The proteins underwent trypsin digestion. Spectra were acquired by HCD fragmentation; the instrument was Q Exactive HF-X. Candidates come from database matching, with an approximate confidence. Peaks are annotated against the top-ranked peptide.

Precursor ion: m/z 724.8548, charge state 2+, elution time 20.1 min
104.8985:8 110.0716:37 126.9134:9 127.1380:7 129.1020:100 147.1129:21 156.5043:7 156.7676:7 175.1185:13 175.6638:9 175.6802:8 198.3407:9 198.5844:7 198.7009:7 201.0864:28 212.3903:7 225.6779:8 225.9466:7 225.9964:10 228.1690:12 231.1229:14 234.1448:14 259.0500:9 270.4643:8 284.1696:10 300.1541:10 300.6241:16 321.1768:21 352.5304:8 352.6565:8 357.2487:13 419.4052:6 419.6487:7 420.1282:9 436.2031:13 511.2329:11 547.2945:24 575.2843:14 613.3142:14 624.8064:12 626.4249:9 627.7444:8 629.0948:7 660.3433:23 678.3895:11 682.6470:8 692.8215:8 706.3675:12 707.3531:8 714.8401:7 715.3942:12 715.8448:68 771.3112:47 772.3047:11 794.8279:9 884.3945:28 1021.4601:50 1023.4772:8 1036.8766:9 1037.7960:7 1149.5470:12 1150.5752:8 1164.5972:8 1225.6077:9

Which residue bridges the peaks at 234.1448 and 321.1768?
Here the gap is 87.0320, a match for serine (S) with its residue mass of 87.0320.

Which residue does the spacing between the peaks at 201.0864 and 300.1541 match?
The gap comes to 99.0677. The residue that fits is valine (V), residue mass 99.0684.

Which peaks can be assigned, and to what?
- imm(H), 110.0716
- y1-H2O, 129.1020
- y1, 147.1129
- b2, 201.0864
- int. VK, 228.1690
- y2, 234.1448
- b3, 300.1541
- y3, 321.1768
- y4, 436.2031
- y9^2, 511.2329
- b5-H2O, 547.2945
- y10^2, 575.2843
- y11^2, 624.8064
- y12^2, 660.3433
- b6, 678.3895
- prec-H2O^2, 715.8448
- y7, 771.3112
- y8, 884.3945
- y9, 1021.4601
- y10, 1149.5470

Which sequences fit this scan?
1. EAVKHIGYDDSSK	firm, 99%

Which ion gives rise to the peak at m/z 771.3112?
The peak at m/z 771.3112 is assigned to y7, which represents the last 7 residues (GYDDSSK), charge 1+.